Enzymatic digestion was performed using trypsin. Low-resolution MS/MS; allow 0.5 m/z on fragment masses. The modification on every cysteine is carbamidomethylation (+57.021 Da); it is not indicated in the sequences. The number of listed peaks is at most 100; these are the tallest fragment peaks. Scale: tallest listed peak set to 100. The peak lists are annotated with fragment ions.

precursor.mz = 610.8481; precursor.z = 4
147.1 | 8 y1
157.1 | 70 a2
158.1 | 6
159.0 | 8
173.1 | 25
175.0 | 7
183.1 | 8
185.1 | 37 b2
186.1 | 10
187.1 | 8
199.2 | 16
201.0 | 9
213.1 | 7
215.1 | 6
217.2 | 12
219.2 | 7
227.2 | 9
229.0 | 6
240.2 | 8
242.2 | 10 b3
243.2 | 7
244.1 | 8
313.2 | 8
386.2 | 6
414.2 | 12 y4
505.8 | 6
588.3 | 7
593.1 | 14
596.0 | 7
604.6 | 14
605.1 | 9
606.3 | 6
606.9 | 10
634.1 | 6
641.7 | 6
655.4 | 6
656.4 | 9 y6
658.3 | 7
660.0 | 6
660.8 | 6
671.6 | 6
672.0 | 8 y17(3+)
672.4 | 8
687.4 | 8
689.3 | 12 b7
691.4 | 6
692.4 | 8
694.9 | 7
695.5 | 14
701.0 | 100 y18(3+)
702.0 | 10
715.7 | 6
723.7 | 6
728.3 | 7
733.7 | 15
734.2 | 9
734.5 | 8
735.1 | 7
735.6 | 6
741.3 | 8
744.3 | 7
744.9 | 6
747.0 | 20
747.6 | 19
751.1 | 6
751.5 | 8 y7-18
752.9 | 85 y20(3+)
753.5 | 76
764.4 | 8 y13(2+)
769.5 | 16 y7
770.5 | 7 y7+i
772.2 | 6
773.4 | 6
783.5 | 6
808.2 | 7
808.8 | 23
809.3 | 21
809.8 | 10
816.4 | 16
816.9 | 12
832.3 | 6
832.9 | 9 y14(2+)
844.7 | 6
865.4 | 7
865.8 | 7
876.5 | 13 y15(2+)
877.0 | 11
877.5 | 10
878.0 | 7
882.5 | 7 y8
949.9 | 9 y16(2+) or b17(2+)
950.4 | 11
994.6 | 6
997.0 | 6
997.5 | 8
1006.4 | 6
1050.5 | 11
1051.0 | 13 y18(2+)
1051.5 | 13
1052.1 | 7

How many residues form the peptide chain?
Residue count: 22.

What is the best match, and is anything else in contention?
ALGVSNFSHFQIEKLLNKPGLK
Estimated confidence: 0.99
Other contenders: none

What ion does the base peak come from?
m/z 701.0 is labelled y18(3+), which refers to the last 18 residues (SNFSHFQIEKLLNKPGLK), charge 3+.

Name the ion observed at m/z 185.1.
That peak, m/z 185.1, is b2: the first 2 residues (AL), charge 1+.

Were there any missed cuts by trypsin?
Count: 1. Location: after K14.